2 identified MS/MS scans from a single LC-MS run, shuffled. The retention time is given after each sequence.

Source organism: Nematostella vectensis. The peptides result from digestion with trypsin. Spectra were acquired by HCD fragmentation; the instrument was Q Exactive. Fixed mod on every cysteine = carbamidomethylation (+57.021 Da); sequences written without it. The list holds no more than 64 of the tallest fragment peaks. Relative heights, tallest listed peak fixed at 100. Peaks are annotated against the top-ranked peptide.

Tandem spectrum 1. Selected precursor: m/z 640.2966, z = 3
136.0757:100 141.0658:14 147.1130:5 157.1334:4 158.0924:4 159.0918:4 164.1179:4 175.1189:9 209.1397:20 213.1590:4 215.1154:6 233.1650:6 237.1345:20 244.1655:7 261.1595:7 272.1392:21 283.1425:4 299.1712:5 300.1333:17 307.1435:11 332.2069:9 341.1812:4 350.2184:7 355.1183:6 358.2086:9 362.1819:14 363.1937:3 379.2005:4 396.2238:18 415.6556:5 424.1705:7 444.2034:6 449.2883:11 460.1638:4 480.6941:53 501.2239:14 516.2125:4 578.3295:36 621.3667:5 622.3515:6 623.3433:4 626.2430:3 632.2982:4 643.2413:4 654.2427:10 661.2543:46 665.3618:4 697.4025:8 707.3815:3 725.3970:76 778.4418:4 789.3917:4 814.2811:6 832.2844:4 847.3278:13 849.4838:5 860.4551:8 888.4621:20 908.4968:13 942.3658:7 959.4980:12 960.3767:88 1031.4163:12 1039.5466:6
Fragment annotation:
147.1130	y1
307.1435	y2
444.2034	y3
501.2239	y4
661.2543	y5
847.3278	y6
424.1705	y6++
960.3767	y7
480.6941	y7++
1031.4163	y8
516.2125	y8++
237.1345	b2
350.2184	b3
449.2883	b4
578.3295	b5
725.3970	b6
888.4621	b7
959.4980	b8
415.6556	y6-NH3++
332.2069	b3-H2O
707.3815	b6-H2O
209.1397	a2
697.4025	a6
213.1590	internal VL
272.1392	internal P[Oxidation]W-CO
300.1333	internal P[Oxidation]W
355.1183	internal CGH
460.1638	internal P[Oxidation]WC
654.2427	internal P[Oxidation]WCGH
814.2811	internal P[Oxidation]WCGHC
136.0757	Imm-Y
159.0918	Imm-W
Peptide: HVLVEFYAP[Oxidation]WCGHCK
Confidence: 0.90
RT (min): 78.1

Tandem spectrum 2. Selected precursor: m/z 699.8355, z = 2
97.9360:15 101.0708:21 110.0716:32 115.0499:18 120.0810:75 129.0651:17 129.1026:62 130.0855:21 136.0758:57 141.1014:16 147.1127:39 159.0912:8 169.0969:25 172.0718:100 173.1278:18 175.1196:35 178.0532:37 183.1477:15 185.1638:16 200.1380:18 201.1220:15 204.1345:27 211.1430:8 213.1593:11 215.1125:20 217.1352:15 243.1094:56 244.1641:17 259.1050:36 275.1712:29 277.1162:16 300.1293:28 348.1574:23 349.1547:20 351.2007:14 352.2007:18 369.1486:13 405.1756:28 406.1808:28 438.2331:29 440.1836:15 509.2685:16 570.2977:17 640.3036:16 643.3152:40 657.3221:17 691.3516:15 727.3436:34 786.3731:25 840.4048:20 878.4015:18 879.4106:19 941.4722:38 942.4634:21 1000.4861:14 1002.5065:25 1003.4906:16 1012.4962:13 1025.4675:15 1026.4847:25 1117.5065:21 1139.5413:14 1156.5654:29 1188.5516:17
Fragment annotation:
147.1127	y1
204.1345	y2
275.1712	y3
438.2331	y4
509.2685	y5
640.3036	y6
727.3436	y7
941.4722	y9
1156.5654	y12
115.0499	b1
172.0718	b2
243.1094	b3
300.1293	b4
129.1026	y1-H2O
130.0855	y1-NH3
1139.5413	y12-NH3
369.1486	b5-H2O
440.1836	b6-H2O
215.1125	a3
136.0758	Imm-Y
Peptide: [Carbamyl]-AGAGSATLSMAYAGK
Confidence: 0.90
RT (min): 87.1